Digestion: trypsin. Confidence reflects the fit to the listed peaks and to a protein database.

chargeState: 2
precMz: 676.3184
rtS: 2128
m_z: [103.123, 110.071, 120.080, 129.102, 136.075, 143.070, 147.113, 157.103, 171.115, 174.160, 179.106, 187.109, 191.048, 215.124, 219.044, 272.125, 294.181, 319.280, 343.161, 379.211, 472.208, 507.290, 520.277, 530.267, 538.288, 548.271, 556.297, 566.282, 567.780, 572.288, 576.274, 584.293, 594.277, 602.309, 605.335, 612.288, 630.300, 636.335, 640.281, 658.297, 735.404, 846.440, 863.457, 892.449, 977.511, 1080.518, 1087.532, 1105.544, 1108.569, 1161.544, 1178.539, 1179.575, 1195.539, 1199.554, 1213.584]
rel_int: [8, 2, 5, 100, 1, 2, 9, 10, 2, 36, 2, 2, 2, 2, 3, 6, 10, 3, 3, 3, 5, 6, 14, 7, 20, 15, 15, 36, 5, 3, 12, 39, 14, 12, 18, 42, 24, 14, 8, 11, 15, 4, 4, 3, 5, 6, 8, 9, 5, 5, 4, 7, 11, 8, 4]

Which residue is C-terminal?
Lysine (K).

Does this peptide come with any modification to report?
No, nothing to report.

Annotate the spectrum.
| m/z | ion |
|---|---|
| 120.080 | F immonium |
| 129.102 | a2 |
| 147.113 | y1 |
| 272.125 | b3 |
| 294.181 | y2 |
| 343.161 | int VEN |
| 507.290 | y4 |
| 636.335 | y5 |
| 735.404 | y6 |
| 846.440 | y7-NH3 |
| 863.457 | y7 |
| 977.511 | y8 |
| 1080.518 | y9 |
| 1195.539 | y10 |

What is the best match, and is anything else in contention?
#1 GVDCNQVENVFK, near certain, 99%

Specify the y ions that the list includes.
y1, y2, y4, y5, y6, y7, y8, y9 and y10.